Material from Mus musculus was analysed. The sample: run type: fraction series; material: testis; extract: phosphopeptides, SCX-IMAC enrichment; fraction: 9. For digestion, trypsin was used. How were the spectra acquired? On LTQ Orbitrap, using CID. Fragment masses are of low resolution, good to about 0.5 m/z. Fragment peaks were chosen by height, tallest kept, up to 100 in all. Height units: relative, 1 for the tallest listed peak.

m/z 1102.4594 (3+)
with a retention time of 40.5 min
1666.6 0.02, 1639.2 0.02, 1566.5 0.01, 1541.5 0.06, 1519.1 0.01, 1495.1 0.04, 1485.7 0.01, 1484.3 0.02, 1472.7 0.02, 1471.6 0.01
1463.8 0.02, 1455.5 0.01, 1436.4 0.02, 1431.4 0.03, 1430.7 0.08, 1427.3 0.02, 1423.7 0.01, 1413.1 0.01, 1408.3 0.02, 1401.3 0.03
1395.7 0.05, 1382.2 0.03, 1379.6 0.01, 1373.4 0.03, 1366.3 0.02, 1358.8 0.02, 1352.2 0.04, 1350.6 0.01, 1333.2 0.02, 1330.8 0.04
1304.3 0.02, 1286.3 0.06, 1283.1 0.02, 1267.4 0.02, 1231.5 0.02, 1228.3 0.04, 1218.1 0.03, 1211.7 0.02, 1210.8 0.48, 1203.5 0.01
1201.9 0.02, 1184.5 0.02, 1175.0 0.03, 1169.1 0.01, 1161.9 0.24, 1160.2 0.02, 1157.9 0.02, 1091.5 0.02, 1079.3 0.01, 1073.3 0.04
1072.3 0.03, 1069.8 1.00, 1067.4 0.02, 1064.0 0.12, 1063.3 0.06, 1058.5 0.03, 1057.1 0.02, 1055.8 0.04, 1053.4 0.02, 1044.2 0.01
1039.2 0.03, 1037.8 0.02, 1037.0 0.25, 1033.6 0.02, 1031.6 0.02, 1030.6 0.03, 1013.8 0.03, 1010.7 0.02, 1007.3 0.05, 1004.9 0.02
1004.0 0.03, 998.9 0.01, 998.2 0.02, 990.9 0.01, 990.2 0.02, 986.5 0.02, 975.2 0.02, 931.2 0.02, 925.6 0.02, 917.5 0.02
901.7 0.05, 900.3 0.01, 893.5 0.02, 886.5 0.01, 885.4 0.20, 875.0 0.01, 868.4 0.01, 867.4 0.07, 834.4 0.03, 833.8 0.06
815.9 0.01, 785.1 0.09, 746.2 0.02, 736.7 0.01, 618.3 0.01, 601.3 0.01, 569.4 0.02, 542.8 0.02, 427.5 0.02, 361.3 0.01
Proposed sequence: NTTKPETIPDMEDS(ph)PPVSDS(ph)EEQQESVR - low, 45% / NTTKPETIPDMEDS(ph)PPVS(ph)DSEEQQESVR - low, 40%
Localization is not certain.
From protein: Death-inducer obliterator 1 (Dido1, Q8C9B9) | Location: 789-816 | Taxon: Mus musculus
Peaks accounted for (first sequence):
y6 746.2
y14-H3PO4²⁺ or y13²⁺ 785.1
y14²⁺ 833.8
b8-H2O 867.4
b8 885.4
b8 isotope 886.5
y17²⁺ 1039.2
y18-H3PO4²⁺ 1055.8
prec-H3PO4³⁺ 1069.8
y9-H3PO4 1073.3
y20-H3PO4²⁺ 1161.9
y20²⁺ 1210.8
b11 1228.3
y21²⁺ 1267.4
y10 1286.3
y11 1373.4
y25²⁺ 1495.1
b14-H3PO4 1541.5